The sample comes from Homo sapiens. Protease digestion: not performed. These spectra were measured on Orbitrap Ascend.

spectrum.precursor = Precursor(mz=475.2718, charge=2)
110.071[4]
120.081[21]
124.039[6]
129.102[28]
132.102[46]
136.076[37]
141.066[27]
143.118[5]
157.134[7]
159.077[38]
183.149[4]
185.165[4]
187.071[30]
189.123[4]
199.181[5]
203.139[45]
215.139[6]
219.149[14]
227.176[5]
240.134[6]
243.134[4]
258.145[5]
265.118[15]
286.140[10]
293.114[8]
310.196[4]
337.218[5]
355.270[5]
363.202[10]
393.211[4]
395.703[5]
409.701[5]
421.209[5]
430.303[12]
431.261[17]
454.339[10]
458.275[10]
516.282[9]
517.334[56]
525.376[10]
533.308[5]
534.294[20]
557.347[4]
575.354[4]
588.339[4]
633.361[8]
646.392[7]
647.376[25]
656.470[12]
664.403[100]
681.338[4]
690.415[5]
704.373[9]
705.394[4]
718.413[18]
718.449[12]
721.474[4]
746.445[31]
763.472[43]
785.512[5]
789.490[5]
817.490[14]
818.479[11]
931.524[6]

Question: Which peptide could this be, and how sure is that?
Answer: GEVFSKLGL - confident, 99%

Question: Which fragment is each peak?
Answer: F immonium at 120.081 | y1 at 132.102 | a2 at 159.077 | b2 at 187.071 | y2 at 189.123 | a3 at 258.145 | b3 at 286.140 | internal FSK at 363.202 | y4 at 430.303 | y5 at 517.334 | y6-H2O at 646.392 | y6-NH3 at 647.376 | y6 at 664.403 | y7-NH3 at 746.445 | y7 at 763.472

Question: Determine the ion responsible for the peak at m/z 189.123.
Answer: Ion y2 is the peak at m/z 189.123: the last 2 residues (GL), charge 1+.

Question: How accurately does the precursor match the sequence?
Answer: Against the calculated m/z of 475.2713, the error is +1.1 ppm.